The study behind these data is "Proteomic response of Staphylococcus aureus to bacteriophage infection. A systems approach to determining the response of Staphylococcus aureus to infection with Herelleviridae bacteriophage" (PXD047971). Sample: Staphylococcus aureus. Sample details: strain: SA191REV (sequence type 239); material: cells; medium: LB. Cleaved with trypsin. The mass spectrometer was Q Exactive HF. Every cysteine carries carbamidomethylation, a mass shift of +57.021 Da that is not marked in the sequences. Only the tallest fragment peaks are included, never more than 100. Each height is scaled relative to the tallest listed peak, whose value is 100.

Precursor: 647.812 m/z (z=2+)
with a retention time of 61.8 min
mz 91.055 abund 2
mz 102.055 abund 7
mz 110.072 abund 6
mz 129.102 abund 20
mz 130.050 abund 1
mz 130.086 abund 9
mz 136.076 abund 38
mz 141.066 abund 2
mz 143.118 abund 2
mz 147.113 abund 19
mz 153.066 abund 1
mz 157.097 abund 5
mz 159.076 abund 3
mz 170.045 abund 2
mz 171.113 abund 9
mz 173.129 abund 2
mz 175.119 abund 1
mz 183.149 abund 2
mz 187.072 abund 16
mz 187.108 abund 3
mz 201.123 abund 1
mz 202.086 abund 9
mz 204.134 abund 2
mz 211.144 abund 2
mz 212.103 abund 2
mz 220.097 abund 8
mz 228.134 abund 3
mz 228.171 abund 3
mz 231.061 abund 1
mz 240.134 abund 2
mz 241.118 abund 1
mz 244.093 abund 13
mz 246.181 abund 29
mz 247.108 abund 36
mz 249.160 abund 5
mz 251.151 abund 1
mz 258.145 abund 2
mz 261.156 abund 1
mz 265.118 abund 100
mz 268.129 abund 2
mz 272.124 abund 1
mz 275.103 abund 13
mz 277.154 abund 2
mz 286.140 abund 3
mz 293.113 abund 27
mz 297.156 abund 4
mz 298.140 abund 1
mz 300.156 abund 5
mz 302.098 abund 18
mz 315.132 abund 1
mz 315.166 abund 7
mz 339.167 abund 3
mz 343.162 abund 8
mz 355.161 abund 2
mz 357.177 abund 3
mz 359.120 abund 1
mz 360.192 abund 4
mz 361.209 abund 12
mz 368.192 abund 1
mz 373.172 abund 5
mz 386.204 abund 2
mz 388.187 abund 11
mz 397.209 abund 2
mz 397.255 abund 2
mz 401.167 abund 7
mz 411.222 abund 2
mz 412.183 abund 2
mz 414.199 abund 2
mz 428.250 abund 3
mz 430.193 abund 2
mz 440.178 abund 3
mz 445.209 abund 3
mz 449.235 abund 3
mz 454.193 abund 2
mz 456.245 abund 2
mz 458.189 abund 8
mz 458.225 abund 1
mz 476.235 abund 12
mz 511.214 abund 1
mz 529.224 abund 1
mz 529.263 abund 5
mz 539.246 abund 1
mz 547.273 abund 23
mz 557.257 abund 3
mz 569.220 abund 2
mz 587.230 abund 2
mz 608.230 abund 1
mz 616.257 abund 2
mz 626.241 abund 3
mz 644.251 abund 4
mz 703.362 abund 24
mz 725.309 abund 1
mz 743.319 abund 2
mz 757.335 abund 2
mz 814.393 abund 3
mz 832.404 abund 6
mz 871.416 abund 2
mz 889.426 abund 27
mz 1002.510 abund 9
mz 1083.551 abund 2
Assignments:
265.12: a2
136.08: imm(Y)
246.18: y2
293.11: b2
889.43: y9
703.36: y7
547.27: y5
129.10: y1-H2O
147.11: y1
302.10: int ADD
187.07: int GE
275.10: b2-H2O
244.09: int GEG
476.24: y4
361.21: y3
388.19: b3-H2O
171.11: int LG
130.09: y1-NH3
1002.51: y10
343.16: int GEGV
102.06: a1
401.17: int VADD
832.40: y8
300.16: int LGE
249.16: int YL-CO
529.26: y5-H2O
157.10: int GV
357.18: int LGEG
159.08: int GE-CO
286.14: int EGV
228.13: int GVA
228.17: y2-H2O
814.39: y8-H2O
871.42: y9-H2O
143.12: int LG-CO
268.13: int EGV-H2O
277.15: int YL
458.23: y4-H2O
231.06: int DD
Best candidate: EYLGEGVADDVK
Match probability: 99%
Monoisotopic mass: 1293.6089 Da; Explained intensity: 73%; Observed mass: 1293.609 Da; Stretches of unproven order: E1-Y2, G6-V7